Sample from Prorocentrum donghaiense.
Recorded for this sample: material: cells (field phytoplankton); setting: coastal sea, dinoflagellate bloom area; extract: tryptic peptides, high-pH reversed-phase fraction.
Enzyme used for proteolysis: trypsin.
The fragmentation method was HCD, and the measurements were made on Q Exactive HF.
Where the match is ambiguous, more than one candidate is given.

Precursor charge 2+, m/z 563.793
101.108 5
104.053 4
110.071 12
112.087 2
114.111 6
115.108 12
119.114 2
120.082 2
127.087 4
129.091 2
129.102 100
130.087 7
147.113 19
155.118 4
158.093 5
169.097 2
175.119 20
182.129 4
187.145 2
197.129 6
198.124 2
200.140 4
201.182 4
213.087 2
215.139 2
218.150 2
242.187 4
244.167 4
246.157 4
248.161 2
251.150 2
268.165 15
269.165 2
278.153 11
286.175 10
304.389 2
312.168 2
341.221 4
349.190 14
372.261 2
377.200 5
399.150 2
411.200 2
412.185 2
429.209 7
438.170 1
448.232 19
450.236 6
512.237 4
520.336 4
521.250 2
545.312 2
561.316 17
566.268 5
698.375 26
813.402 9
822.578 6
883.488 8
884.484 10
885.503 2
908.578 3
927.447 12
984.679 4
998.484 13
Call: KANDHLAMAR
Probability correct: 99%
Formula: C46H79N17O14S; Calculated mass: 1125.5713 Da; Source protein: Uncharacterized protein (PCOR1329_LOCUS72656, A0ABN9X593); Precursor neutral mass: 1125.571 Da; Order not fixed by the main ion series: none
What each peak is: 698.38: y6 | 175.12: y1 | 448.23: y4 | 561.32: y5 | 998.48: y9 | 110.07: imm H | 927.45: y8 | 813.40: y7 | 429.21: b4 | 158.09: y1-NH3 | 377.20: y3 | 101.11: a1 | 566.27: b5 | 200.14: b2 | 246.16: y2 | 104.05: imm M | 182.13: b2-H2O | 412.19: b4-NH3 | 112.09: imm R-NH3 | 411.20: b4-H2O | 438.17: int. ANDH